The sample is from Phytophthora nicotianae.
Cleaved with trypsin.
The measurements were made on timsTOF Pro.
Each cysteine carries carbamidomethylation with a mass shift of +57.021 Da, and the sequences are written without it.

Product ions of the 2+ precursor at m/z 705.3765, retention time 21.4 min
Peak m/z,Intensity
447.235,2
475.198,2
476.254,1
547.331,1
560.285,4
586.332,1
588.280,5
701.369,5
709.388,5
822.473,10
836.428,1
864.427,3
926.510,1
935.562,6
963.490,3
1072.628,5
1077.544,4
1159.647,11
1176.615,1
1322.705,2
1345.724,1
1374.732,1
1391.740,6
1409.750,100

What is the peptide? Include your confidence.
SYSHLLYVNVSK [99%]

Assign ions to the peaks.
- 709.39: y6
- 822.47: y7
- 935.56: y8
- 1072.63: y9
- 1159.65: y10
- 1322.71: y11
- 475.20: b4
- 588.28: b5
- 701.37: b6
- 864.43: b7
- 963.49: b8
- 1077.54: b9
- 1176.62: b10
- 560.29: a5
- 836.43: a7
- 1409.75: precursor
- 476.25: int. YVNV

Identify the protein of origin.
Leucine-rich repeat-containing protein 23 (AM587_10016486, W2MG48), residues 46 to 57 (shared; other genes: 1).

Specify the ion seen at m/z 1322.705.
m/z 1322.705 represents y11, namely the last 11 residues (YSHLLYVNVSK), charge 1+.

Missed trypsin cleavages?
There are none.